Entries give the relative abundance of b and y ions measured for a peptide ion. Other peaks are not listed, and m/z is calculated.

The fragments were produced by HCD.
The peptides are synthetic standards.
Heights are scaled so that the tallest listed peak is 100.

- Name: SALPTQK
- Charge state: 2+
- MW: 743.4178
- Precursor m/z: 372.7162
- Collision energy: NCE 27
# Product m/z	Intensity	ion
147.113	3	y1
159.076	38	b2
237.140	14	y4^2
272.160	6	b3
275.171	11	y2
293.682	12	y5^2
376.219	13	y3
473.272	100	y4
586.356	36	y5
657.393	4	y6
//

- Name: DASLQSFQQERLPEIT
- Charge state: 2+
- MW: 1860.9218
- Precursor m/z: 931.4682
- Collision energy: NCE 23
# Product m/z	Intensity	ion
187.071	2	b2
233.150	8	y2
274.103	13	b3
387.187	12	b4
459.245	100	y4
515.246	18	b5
572.329	21	y5
602.278	9	b6
645.807	9	b11^2
702.349	15	b12^2
728.430	23	y6
738.378	12	y12^2
749.346	6	b7
750.876	8	b13^2
794.920	8	y13^2
815.397	65	b14^2
838.436	6	y14^2
857.473	16	y7
871.939	64	b15^2
877.405	7	b8
985.531	15	y8
1005.464	6	b9
1113.590	17	y9
1134.506	8	b10
1260.658	8	y10
1290.607	12	b11
1347.690	21	y11
1403.691	49	b12
1475.749	6	y12
1629.787	1	b14
//

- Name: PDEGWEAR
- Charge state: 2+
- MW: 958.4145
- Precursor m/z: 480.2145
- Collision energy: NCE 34
# Product m/z	Intensity	ion
175.119	27	y1
213.087	39	b2
246.156	38	y2
342.130	7	b3
375.199	11	y3
399.151	3	b4
561.278	14	y4
618.299	48	y5
747.342	66	y6
862.369	100	y7
//

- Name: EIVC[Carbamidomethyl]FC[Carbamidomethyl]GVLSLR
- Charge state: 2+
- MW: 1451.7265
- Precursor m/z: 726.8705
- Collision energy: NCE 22
# Product m/z	Intensity	ion
175.119	11	y1
243.134	41	b2
288.203	13	y2
342.202	18	b3
375.235	35	y3
476.258	1	y8^2
488.319	36	y4
502.233	10	b4
556.273	58	y9^2
587.388	5	y5
605.807	100	y10^2
644.409	39	y6
649.301	7	b5
662.349	4	y11^2
804.440	49	y7
809.332	6	b6
866.354	2	b7
951.508	64	y8
965.422	18	b8
1078.506	11	b9
1111.539	85	y9
1165.538	4	b10
1210.607	33	y10
//

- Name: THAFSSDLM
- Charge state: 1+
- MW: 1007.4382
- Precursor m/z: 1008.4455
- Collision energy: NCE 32
# Product m/z	Intensity	ion
239.114	84	b2
263.142	2	y2
310.151	100	b3
457.219	22	b4
544.251	9	b5
631.283	4	b6
746.310	28	b7
859.394	14	b8
907.398	5	y8
//

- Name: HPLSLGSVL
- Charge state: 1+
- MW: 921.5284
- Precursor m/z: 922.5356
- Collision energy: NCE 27
# Product m/z	Intensity	ion
235.119	100	b2
348.203	38	b3
435.235	26	b4
488.308	12	y5
548.319	30	b5
575.340	11	y6
605.341	22	b6
688.424	35	y7
692.373	33	b7
785.477	97	y8
791.441	73	b8
//

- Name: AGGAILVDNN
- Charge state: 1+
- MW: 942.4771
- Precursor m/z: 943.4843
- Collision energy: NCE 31
# Product m/z	Intensity	ion
133.061	4	y1
186.087	10	b3
247.104	8	y2
257.124	80	b4
362.131	15	y3
370.208	100	b5
461.199	9	y4
483.293	52	b6
574.283	7	y5
582.361	10	b7
//

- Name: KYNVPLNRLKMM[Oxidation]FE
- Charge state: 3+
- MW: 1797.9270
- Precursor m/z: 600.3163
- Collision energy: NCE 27
# Product m/z	Intensity	ion
148.060	27	y1
295.129	27	y2
613.872	9	b10^2
647.836	55	y10^2
697.370	18	y11^2
752.910	27	b12^2
754.392	55	y12^2
835.923	100	y13^2
//